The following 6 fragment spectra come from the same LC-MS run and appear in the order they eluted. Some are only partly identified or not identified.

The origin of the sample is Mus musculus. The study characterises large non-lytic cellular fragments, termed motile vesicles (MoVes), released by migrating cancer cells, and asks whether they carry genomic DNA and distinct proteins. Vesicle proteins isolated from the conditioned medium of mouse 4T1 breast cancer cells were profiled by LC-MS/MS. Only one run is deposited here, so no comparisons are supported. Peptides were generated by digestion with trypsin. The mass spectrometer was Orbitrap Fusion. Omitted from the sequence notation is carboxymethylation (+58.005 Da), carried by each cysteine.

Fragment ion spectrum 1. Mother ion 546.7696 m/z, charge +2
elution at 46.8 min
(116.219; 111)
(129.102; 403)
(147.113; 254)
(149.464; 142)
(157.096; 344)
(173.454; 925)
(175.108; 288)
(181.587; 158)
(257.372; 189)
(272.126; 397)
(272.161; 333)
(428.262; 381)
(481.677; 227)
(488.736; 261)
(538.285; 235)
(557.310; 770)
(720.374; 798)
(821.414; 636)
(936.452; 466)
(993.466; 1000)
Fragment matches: none made
Plausible peptides: unassigned
Measured neutral mass: 1091.525 Da

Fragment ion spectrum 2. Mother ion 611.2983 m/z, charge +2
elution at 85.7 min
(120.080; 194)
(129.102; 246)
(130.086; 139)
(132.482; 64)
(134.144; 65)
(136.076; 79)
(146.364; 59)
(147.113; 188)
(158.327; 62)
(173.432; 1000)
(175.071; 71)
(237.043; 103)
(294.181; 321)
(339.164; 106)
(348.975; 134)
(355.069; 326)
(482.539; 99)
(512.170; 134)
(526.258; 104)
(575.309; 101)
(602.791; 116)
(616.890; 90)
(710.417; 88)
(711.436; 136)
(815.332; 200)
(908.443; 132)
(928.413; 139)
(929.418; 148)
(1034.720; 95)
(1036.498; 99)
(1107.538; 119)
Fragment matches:
- y1 +K, 147.113
- y2 +F, 294.181
- y6, 710.417
- b5, 512.170
- b8 +VGF, 815.332
- b9 +I, 928.413
- y1-H2O, 129.102
- y1-NH3, 130.086
- precursor-NH3^2, 602.791
- imm. F, 120.080
- b9 iso1, 929.418
Plausible peptides:
* (fo)-DSSGHVGFIFK - doubtful, 15%
* DS(fo)SGHVGFIFK - doubtful, 10%
* DSS(fo)GHVGFIFK - doubtful, 10%
The site of the modification is ambiguous.
Measured neutral mass: 1220.582 Da

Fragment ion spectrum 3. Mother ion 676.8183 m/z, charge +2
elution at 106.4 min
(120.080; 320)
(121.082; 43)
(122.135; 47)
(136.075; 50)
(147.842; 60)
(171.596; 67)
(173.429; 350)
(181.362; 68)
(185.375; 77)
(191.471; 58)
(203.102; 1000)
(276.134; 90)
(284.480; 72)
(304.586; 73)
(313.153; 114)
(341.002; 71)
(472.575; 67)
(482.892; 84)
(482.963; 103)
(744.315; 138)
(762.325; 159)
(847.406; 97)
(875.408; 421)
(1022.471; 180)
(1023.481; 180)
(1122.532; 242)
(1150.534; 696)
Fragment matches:
- y2 +PS, 203.102
- b6, 762.325
- b7 +L, 875.408
- b8 +F, 1022.471
- b9 +Q, 1150.534
- y3-H2O, 313.153
- b6-H2O, 744.315
- a9, 1122.532
- internal FQ, 276.134
- imm. F, 120.080
- b8 iso1, 1023.481
Plausible peptides:
* FRCPEALFQPS - tentative, 45%
* FRCPEAIFQPS - tentative, 40%
The I/L forms fit the peaks equally well.
Measured neutral mass: 1351.622 Da

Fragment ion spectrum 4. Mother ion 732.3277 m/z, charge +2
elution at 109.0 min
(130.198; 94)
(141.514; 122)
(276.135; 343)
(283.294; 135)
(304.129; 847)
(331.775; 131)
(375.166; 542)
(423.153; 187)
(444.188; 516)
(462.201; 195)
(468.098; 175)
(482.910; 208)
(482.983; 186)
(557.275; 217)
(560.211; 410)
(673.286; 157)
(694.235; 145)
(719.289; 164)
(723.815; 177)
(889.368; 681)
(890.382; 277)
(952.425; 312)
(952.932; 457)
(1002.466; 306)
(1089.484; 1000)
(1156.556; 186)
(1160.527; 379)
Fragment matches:
- y3 +CDK, 423.153
- y4 +H, 560.211
- y5 +L, 673.286
- y7 +SE, 889.368
- y8 +L, 1002.466
- y9 +S, 1089.484
- y10 +A, 1160.527
- b3 +(fo)-GAF, 304.129
- b4 +A, 375.166
- b5 +S, 462.201
- b5-H2O, 444.188
- b6-H2O, 557.275
- a3, 276.135
- precursor-NH3^2, 723.815
Plausible peptides:
* (fo)-GAFASLSELHCDK - fairly confident, 90%
Monoisotopic mass: 1462.6398 Da
Cleavages seen: 7 of 12
Measured neutral mass: 1462.641 Da
Residues whose order the peaks leave open: G1-F3, S7-E8, C11-K13

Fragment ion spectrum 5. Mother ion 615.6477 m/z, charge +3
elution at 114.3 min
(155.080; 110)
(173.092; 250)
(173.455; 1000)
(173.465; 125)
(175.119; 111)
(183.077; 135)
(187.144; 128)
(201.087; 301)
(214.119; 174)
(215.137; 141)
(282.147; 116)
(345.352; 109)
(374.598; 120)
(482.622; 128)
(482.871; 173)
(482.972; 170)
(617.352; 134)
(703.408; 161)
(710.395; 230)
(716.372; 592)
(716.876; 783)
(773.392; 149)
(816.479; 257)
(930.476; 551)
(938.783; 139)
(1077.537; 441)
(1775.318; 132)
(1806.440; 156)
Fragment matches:
- y1 +R, 175.119
- y6, 710.395
- y8 +GY, 930.476
- y9 +F, 1077.537
- y13^2, 716.372
- y14^2 +N, 773.392
- b2 +EA, 201.087
- b2-H2O, 183.077
- b3-H2O, 282.147
- a2, 173.092
- internal PG, 155.080
- internal VN, 214.119
- y13^2 iso1, 716.876
Plausible peptides:
* EAVNPGSLFGYS(fo)VALHR - doubtful, 35%
Measured neutral mass: 1843.921 Da

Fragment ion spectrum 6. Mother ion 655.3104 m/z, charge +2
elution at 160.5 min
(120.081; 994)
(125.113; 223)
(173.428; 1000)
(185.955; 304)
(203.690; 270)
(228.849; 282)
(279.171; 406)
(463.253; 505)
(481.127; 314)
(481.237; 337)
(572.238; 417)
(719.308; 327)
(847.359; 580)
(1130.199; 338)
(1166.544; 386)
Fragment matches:
- y2 +FL, 279.171
- y4 +PS, 463.253
- b5, 572.238
- b6 +F, 719.308
- b7 +Q, 847.359
- imm. F, 120.081
Plausible peptides:
* CPEALFQPSFL - tentative, 45%
* CPEAIFQPSFL - tentative, 45%
The I/L forms fit the peaks equally well.
Measured neutral mass: 1308.606 Da